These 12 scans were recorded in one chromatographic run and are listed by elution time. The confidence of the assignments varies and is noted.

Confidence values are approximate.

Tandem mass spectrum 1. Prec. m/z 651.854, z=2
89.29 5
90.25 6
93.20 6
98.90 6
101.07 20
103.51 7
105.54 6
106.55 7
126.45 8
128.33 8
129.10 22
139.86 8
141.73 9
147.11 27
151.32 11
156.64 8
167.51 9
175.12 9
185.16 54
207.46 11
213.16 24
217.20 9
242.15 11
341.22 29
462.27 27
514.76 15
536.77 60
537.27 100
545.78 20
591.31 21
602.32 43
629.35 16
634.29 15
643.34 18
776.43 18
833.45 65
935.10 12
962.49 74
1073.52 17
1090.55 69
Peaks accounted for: y1 +R at 175.12, y4 +TSV at 462.27, y5 +E at 591.31, y6 +K(+57.02) at 776.43, y7 +G at 833.45, y8 +E at 962.49, y9 +Q at 1090.55, y9²⁺ at 545.78, y10²⁺ +L at 602.32, b2 +VL at 213.16, b3 +Q at 341.22, y9-NH3 at 1073.52, y9-H2O²⁺ at 536.77, y9-NH3²⁺ at 537.27, a2 at 185.16, precursor-NH3²⁺ at 643.34, LQ internal at 242.15, Imm-Q at 101.07
Proposed peptide: VLQEGK(+57.02)ETSVR (moderate, 75%)

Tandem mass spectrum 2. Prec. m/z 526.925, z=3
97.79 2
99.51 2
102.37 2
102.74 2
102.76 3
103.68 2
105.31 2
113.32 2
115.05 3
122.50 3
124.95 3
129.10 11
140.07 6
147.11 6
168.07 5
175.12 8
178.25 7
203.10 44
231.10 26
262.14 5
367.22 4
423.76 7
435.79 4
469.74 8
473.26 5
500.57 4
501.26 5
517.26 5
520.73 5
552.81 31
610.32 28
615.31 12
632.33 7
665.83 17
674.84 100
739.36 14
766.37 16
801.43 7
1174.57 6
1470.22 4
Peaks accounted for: y1 +R at 175.12, y6²⁺ at 367.22, y7²⁺ +L at 423.76, y10²⁺ +GNS at 552.81, y11²⁺ +N(+0.98) at 610.32, y12²⁺ +E at 674.84, y13²⁺ +E at 739.36, b2 +TE at 231.10, y12-H2O²⁺ at 665.83, a2 at 203.10
Proposed peptide: TEEN(+0.98)GNSLARPPHR (very strong, 99%)
Calculated mass: 1577.7546 Da

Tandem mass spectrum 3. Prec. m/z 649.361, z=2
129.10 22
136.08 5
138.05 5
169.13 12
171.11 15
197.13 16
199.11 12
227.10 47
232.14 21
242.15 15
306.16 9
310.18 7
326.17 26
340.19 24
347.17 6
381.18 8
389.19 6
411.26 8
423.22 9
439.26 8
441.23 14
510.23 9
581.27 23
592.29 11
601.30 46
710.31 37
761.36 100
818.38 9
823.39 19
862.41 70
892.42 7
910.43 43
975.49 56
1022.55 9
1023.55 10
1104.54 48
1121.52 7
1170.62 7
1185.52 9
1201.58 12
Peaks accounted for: y2 +YK at 310.18, y9 at 1022.55, y1-H2O at 129.10, Imm-Y at 136.08, y9 M+1 at 1023.55
Proposed peptide: KFSGLVEQVYK (weak, 55%)

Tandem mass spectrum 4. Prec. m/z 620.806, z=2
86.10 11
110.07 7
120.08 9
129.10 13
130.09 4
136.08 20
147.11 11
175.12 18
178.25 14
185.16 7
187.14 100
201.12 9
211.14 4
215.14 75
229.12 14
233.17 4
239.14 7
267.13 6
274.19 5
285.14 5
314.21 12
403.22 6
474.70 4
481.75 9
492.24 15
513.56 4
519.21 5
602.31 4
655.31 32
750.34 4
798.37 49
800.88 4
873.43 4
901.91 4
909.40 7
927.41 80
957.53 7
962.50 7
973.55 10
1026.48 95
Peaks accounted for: y1 +R at 175.12, y4 +TSE at 492.24, y5 +Y at 655.31, y6 +E(+14.02) at 798.37, y7 +E at 927.41, y8 +V at 1026.48, b2 +TL at 215.14, b3 +V at 314.21, y7-H2O at 909.40, a2 at 187.14, VE-CO internal at 201.12, VE internal at 229.12, Imm-L/I at 86.10, Imm-Y at 136.08
Proposed peptide: TLVEE(+14.02)YTSER (strong, 90%)
Calculated mass: 1239.5983 Da

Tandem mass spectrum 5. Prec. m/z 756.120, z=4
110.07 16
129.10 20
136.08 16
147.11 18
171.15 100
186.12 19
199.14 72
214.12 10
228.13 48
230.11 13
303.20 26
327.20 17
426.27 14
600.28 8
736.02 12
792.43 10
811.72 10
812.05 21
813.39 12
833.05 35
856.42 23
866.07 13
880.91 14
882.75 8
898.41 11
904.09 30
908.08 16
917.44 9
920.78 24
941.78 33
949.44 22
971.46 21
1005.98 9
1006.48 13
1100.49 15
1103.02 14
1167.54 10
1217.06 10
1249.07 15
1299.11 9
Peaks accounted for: y1 +K at 147.11, y3 +GV at 303.20, y7 at 856.42, y8 +N(+0.98) at 971.46, y9 +E at 1100.49, y15²⁺ at 880.91, y16²⁺ +H at 949.44, y17²⁺ +L at 1005.98, y19²⁺ +GH at 1103.02, y20²⁺ +E at 1167.54, y21²⁺ +Y at 1249.07, y21³⁺ at 833.05, y22³⁺ +V at 866.07, y23³⁺ +N at 904.09, y24³⁺ +I at 941.78, b2 +VV at 199.14, b4 +IN at 426.27, y1-H2O at 129.10, y7-CH4SO at 792.43, y16-CH4SO²⁺ at 917.44, y21-CH4SO²⁺ at 1217.06, a2 at 171.15, NV-CO internal at 186.12, NV internal at 214.12, IN internal at 228.13, VIN internal at 327.20, Imm-H at 110.07, Imm-Y at 136.08, y17²⁺ M+1 at 1006.48
Proposed peptide: VVINVYEGHLHGYGVFHEN(+0.98)KM(+15.99)YDGVK (very strong, 98%)
Calculated mass: 3020.4491 Da

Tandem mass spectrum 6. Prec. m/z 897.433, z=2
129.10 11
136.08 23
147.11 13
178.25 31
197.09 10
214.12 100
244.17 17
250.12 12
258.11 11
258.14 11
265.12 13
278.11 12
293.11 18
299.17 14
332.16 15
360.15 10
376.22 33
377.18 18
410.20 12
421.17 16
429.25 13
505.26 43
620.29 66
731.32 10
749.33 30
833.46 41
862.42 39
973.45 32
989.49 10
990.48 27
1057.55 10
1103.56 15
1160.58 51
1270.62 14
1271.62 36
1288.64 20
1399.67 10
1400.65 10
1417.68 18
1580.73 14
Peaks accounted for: y1 +K at 147.11, y3 +TQ at 376.22, y4 +E at 505.26, y5 +N(+0.98) at 620.29, y6 +E at 749.33, y7 +L at 862.42, y8 +Q at 990.48, y9 +I at 1103.56, y10 +G at 1160.58, y11 +Q at 1288.64, y12 +E at 1417.68, b2 +VN at 214.12, b3 +Y at 377.18, y1-H2O at 129.10, y2-NH3 at 258.14, y6-H2O at 731.32, y8-NH3 at 973.45, y11-H2O at 1270.62, y11-NH3 at 1271.62, y12-H2O at 1399.67, b2-NH3 at 197.09, b3-NH3 at 360.15, NY-CO internal at 250.12, EQ internal at 258.11, YE-CO internal at 265.12, NY internal at 278.11, YE internal at 293.11, QGI internal at 299.17, YEQ internal at 421.17, Imm-Y at 136.08
Proposed peptide: VNYEQGIQLEN(+0.98)ETQK (very strong, 98%)
Calculated mass: 1792.8479 Da

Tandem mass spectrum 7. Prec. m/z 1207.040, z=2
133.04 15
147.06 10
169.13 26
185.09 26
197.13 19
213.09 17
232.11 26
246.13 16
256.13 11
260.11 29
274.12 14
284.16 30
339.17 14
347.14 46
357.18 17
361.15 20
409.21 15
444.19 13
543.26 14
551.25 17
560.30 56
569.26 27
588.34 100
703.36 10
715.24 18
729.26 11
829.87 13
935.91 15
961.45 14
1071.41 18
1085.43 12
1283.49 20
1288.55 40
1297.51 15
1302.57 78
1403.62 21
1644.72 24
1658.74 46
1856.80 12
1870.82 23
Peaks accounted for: y5 at 588.34, y6 +D at 703.36, y8 +EE at 961.45, y11 +PED at 1302.57, y12 +T at 1403.62, y15 +PSA at 1658.74, y15²⁺ at 829.87, y17 +PD at 1870.82, y17²⁺ at 935.91, b2 +C(+57.02)V at 260.11, b3 +S at 347.14, b4 +P at 444.19, b5 +V at 543.26, a1 at 133.04, a2 at 232.11, PV-CO internal at 169.13, SP internal at 185.09, PV internal at 197.13, PD internal at 213.09, PSA internal at 256.13, VSP internal at 284.16, PSAT internal at 357.18, PVPD internal at 409.21, PDPSAT internal at 569.26, PEDEED internal at 715.24
Proposed peptide: C(+57.02)VSPVPDPSATPEDEEDPK(+27.99)STK (very weak, 25%) or C(+57.02)VSPVPDPSATPEDEEDPKS(+27.99)TK (very weak, 10%)
The doubt is over which residue is modified.

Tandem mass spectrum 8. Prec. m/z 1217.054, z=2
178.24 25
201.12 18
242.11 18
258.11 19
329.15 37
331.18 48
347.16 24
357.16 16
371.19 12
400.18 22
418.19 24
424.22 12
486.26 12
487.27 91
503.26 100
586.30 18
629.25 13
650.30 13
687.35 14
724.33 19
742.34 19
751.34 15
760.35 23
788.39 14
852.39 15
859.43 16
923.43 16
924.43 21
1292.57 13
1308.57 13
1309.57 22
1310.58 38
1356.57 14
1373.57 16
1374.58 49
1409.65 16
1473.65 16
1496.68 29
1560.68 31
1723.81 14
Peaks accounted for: y4 at 503.26, y5 +M(+15.99) at 650.30, y6 +T at 751.34, y7 +T at 852.39, y8 +A at 923.43, y12 at 1374.58, y13 +V at 1473.65, y14 +S at 1560.68, b2 +IS at 201.12, b9 at 760.35, y2-H2O at 331.18, y5-CH4SO at 586.30, y6-CH4SO at 687.35, y7-CH4SO at 788.39, y8-CH4SO at 859.43, y12-CH4SO at 1310.58, y12-H2O at 1356.57, y13-CH4SO at 1409.65, y14-CH4SO at 1496.68, y17-CH4SO at 1723.81, b4-H2O at 371.19, b9-H2O at 742.34, AAD internal at 258.11, SSTA internal at 347.16, PGW(+15.99) internal at 357.16
Proposed peptide: ISSTAADGGLSVGC(+57.02)YAATTM(+15.99)PGW(+15.99)K (very weak, 20%) or ISSTAADGGLSVGC(+57.02)YAATTM(+15.99)P(+15.99)GWK (very weak, 15%)
The doubt is over which residue is modified.

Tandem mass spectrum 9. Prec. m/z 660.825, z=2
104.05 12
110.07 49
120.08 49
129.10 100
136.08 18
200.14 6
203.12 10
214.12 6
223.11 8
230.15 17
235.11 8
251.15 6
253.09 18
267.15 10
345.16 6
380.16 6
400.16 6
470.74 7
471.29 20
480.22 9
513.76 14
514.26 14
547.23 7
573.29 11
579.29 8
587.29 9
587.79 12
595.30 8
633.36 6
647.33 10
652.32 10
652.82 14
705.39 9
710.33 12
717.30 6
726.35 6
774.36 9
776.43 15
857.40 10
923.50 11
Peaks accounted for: y2 +T(-18.01)K at 230.15, b3 +MVN at 345.16, b5 +LH at 595.30, b6 +D at 710.33, b7 +F at 857.40, y1-H2O at 129.10, a2 at 203.12, precursor-NH3²⁺ at 652.32, HDF internal at 400.16, NLHD internal at 480.22, HDFF internal at 547.23, Imm-M at 104.05, Imm-H at 110.07, Imm-F at 120.08, precursor-NH3²⁺ M+1 at 652.82
Proposed peptide: MVNLHDFFST(-18.01)K (weak, 40%) or MVNLHDFFS(-18.01)TK (very weak, 10%)
The doubt is over which residue is modified.

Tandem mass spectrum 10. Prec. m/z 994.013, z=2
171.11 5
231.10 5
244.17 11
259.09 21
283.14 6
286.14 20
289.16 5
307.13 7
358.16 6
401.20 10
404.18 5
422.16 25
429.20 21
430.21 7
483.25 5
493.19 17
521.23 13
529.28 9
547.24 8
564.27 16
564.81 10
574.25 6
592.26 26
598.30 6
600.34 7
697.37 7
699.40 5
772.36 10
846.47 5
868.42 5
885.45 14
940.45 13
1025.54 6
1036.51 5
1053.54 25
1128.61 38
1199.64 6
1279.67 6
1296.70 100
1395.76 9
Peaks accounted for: y2 +PK at 244.17, y5 +NEL at 600.34, y6 +V at 699.40, y7 +F at 846.47, y10 +PGQ at 1128.61, y10²⁺ at 564.81, y11 +A at 1199.64, y12 +P at 1296.70, y13 +V at 1395.76, b2 +AV at 171.11, b3 +D at 286.14, b4 +E(+14.02) at 429.20, b5 +Y at 592.26, y12-NH3 at 1279.67, b5-H2O at 574.25, a4 at 401.20, a5 at 564.27, DE(+14.02)-CO internal at 231.10, DE(+14.02) internal at 259.09, PGQ internal at 283.14, E(+14.02)Y internal at 307.13, VDE(+14.02) internal at 358.16, DE(+14.02)Y internal at 422.16, PGQF internal at 430.21, VDE(+14.02)Y internal at 521.23, PGQFV internal at 529.28, PAPGQF internal at 598.30
Proposed peptide: AVDE(+14.02)YVPAPGQFVNELPK (strong, 90%)
Calculated mass: 1986.0098 Da

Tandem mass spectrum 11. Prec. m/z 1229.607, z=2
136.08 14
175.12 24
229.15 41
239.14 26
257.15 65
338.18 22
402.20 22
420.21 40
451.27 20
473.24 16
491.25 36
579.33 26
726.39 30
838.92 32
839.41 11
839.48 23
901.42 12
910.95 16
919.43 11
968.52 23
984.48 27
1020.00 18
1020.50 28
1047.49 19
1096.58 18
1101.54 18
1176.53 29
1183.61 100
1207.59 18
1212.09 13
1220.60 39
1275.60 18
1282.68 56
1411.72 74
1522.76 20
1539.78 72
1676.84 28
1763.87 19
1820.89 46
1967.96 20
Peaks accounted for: y1 +R at 175.12, y2 +Y at 338.18, y3 +L at 451.27, y4 +Q at 579.33, y5 +F at 726.39, y6 +L at 839.48, y7 +E at 968.52, y8 +Q at 1096.58, y9 +S at 1183.61, y10 +V at 1282.68, y11 +E at 1411.72, y12 +Q at 1539.78, y13 +H at 1676.84, y13²⁺ at 838.92, y14 +S at 1763.87, y15 +G at 1820.89, y15²⁺ at 910.95, y16 +F at 1967.96, y16²⁺ at 984.48, y17²⁺ +A at 1020.00, y18²⁺ +Y at 1101.54, b2 +(+42.01)-TL at 257.15, b3 +Y at 420.21, b4 +A at 491.25, b8 at 919.43, b9 +Q at 1047.49, b10 +E at 1176.53, b11 +V at 1275.60, y12-NH3 at 1522.76, b2-H2O at 239.14, b3-H2O at 402.20, b4-H2O at 473.24, b8-H2O at 901.42, a2 at 229.15, precursor-H2O²⁺ at 1220.60, Imm-Y at 136.08, y17²⁺ M+1 at 1020.50
Proposed peptide: (+42.01)-TLYAFGSHQEVSQELFQLYR (moderate, 80%)

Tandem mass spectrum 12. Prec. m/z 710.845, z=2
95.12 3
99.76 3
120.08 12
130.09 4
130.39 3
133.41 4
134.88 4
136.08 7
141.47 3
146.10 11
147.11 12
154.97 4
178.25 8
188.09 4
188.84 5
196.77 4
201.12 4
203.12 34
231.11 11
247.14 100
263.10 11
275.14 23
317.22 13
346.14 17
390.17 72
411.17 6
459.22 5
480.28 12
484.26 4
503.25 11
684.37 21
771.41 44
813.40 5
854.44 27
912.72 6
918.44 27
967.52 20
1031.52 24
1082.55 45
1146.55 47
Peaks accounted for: y1 +K at 147.11, y3 +GI at 317.22, y4 +Y at 480.28, y6 +GF at 684.37, y7 +S at 771.41, y8 +M(+15.99) at 918.44, y9 +L at 1031.52, y10 +D at 1146.55, b2 +(+26.02)-TF at 275.14, b3 +D at 390.17, b4 +L at 503.25, y1-NH3 at 130.09, y8-CH4SO at 854.44, y9-CH4SO at 967.52, y10-CH4SO at 1082.55, a2 at 247.14, FD internal at 263.10, Imm-F at 120.08, Imm-Y at 136.08
Proposed peptide: (+26.02)-TFDLM(+15.99)SGFYGIK (moderate, 80%)

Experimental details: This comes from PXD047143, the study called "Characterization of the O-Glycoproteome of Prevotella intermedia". Material from Prevotella intermedia ATCC 25611 = DSM 20706 was analysed. The sample: strain: ATCC 25611. The digestion used trypsin. The mass spectrometer used for acquisition was Orbitrap Fusion Lumos.